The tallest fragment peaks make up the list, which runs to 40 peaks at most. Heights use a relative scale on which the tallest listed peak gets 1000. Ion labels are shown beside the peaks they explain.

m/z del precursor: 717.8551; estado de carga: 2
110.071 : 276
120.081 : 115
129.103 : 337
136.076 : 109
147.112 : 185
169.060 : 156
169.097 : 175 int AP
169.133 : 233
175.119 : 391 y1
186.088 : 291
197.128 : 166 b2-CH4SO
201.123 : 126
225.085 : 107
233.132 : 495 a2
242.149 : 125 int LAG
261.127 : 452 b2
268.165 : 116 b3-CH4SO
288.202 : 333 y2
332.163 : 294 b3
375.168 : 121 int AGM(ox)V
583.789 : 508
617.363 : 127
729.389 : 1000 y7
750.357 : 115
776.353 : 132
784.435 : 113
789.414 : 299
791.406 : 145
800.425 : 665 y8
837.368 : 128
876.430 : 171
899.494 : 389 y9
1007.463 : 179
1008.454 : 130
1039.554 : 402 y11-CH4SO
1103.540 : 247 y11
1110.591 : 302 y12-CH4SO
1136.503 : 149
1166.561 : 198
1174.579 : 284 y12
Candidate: M(ox)LAGM(ox)VAPTGGEIR
Estimated probability: 0.99
Mass error: -3.5 ppm
Explained intensity: 58%
Backbone bonds with an ion: 7 of 13
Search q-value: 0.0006
Measured neutral mass: 1433.696 Da
Residues whose order the peaks leave open: M1-L2, G4-M5, P8-E12

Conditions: Taxonomy: Vibrio cholerae O1 biovar El Tor str. N16961. The sample: strain: N16961; material: membrane fraction; fraction: gel band 10. The peptides come from proteins digested with trypsin. Acquisition was done on Orbitrap Fusion Lumos.